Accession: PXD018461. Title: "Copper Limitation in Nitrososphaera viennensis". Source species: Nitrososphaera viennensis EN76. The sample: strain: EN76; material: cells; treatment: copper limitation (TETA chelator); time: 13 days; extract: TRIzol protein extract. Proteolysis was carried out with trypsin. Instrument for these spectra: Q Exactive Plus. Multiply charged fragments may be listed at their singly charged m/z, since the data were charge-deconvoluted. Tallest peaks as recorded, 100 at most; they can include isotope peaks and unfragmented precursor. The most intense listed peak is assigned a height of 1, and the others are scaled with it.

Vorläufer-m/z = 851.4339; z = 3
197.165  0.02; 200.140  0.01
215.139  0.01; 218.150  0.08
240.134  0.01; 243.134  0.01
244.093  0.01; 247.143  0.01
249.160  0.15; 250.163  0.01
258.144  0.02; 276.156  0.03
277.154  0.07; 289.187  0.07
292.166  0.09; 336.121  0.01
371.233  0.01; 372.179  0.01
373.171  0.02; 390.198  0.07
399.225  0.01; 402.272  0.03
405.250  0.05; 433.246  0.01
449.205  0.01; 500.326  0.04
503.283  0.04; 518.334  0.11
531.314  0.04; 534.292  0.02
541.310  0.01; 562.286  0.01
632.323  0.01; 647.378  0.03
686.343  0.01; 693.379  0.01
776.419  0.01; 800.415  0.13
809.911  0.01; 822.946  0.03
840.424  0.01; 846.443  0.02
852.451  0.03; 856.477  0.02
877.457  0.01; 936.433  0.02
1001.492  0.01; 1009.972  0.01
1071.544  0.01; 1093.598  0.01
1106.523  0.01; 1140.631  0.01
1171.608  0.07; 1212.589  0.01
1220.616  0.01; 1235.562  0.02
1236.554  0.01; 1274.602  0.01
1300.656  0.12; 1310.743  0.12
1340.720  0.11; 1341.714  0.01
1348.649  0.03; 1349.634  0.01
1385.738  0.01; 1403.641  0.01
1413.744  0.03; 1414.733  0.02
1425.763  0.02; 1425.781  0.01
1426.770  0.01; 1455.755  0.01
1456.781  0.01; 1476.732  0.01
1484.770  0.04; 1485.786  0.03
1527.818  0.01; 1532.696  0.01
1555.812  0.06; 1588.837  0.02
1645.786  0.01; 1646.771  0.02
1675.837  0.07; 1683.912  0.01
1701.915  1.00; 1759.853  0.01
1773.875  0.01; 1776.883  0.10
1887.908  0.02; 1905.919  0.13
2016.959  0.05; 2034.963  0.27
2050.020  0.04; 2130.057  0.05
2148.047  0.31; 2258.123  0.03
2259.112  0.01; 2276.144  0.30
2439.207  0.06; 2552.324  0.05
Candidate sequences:
  IYKLEETGYDGIVRDPAEINEK, 99%
Modifications: none
Chemical formula: C113H178N28O39
Calculated mass: 2551.2806 Da
Share of listed intensity explained: 52%
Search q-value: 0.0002
Protein match: 2:oxoacid-ferredoxin oxidoreductase, beta subunit (NVIE_029490, A0A060HW13)
Interpreted peaks: 215.139: internal-LE-CO; 243.134: internal-LE; 244.093: internal-NE; 249.160: a2; 250.163: a2 isotope; 258.144: y2-H2O; 276.156: y2; 277.154: b2; 292.166: internal-YK; 336.121: internal-GYD; 372.179: internal-LEE; 373.171: y3-NH3; 390.198: y3; 405.250: b3; 449.205: internal-YDGI; 500.326: b4-H2O; 503.283: y4; 518.334: b4; 534.292: internal-YKLE; 632.323: y5; 647.378: b5; 686.343: y6-NH3; 776.419: b6; 800.415: y7; 809.911: y14++; 1071.544: y9; 1212.589: b10; 1340.720: y12; 1341.714: y12 isotope; 1455.755: y13; 1675.837: y15; 1759.853: y16-NH3; 1776.883: y16; 1887.908: y17-H2O; 1905.919: y17; 2016.959: y18-H2O; 2034.963: y18; 2050.020: b18; 2148.047: y19; 2258.123: y20-H2O; 2259.112: y20-H2O isotope; 2276.144: y20; 2439.207: y21